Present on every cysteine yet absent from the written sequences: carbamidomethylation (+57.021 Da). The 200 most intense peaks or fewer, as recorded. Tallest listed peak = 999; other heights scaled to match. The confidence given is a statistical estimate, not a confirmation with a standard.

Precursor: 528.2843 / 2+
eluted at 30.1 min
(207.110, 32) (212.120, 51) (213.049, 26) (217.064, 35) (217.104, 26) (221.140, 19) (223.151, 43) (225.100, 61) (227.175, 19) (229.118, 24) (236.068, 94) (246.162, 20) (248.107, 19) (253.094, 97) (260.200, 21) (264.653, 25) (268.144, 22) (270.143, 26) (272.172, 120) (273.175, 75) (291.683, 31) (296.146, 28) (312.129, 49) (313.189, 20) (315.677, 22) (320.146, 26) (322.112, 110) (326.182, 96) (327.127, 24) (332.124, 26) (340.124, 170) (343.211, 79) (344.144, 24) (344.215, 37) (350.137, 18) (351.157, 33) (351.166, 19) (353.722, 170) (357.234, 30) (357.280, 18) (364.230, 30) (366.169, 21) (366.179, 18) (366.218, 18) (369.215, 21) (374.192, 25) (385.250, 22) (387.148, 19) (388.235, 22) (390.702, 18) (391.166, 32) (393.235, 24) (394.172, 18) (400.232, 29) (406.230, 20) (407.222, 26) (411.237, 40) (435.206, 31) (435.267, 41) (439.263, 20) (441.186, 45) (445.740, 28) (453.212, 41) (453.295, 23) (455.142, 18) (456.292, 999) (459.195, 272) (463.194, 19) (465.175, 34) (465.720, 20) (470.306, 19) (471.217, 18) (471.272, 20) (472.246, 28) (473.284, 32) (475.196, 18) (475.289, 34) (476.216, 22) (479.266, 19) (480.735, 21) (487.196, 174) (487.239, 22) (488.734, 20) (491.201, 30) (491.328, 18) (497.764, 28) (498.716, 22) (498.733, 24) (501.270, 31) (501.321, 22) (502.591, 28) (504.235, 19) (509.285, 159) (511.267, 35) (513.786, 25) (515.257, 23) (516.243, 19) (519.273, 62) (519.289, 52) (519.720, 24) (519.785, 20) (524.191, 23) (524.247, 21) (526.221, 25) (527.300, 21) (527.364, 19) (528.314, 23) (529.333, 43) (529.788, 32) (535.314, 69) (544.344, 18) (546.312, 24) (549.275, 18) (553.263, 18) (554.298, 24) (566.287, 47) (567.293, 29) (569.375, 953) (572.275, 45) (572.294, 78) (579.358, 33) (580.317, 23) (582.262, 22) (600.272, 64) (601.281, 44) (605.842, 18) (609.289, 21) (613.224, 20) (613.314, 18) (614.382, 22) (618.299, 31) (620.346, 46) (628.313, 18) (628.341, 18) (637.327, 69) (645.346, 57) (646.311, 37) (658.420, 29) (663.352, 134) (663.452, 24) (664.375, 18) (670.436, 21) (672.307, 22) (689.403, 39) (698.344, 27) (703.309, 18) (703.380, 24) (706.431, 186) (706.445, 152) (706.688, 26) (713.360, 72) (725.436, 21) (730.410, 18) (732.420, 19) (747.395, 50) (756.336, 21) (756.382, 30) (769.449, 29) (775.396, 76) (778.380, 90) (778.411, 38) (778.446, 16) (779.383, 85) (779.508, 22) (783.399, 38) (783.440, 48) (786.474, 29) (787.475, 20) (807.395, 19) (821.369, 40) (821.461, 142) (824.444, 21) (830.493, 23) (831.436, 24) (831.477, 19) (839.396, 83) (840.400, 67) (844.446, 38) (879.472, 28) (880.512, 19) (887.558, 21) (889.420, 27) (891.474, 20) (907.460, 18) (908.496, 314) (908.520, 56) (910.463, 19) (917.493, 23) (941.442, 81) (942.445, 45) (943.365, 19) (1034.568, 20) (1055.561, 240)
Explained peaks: 272.172 = y2; 343.211 = y3; 456.292 = y4; 569.375 = y5; 706.431 = y6; 353.722 = y6^2; 821.461 = y7; 411.237 = y7^2; 908.496 = y8; 350.137 = b3; 487.196 = b4; 600.272 = b5; 713.360 = b6; 326.182 = y3-NH3; 439.263 = y4-NH3; 689.403 = y6-NH3; 891.474 = y8-NH3; 445.740 = y8-H2O^2; 332.124 = b3-H2O; 582.262 = b5-H2O; 207.110 = a2; 459.195 = a4; 519.273 = precursor-H2O^2; 1055.561 = precursor; 225.100 = DH-CO internal; 227.175 = II internal; 253.094 = DH internal; 322.112 = SDH-H2O internal; 340.124 = SDH internal; 366.179 = DHI internal; 344.215 = y3 isotope; 601.281 = b5 isotope
Sequence: FSDHIIAPR - near certain
PTMs: none
Calculated mass: 1054.5560 Da
Protein's organism: Escherichia coli
Termini: one end was not made by the enzyme
Stretches of unproven order: P8-R9

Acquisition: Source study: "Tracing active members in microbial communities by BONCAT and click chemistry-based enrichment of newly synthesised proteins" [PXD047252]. Species listed for the study: Saccharomyces cerevisiae and Escherichia coli str. K-12 substr. W3110. Digestion was done with trypsin. The measurements were made on Bruker Daltonics timsTOF series.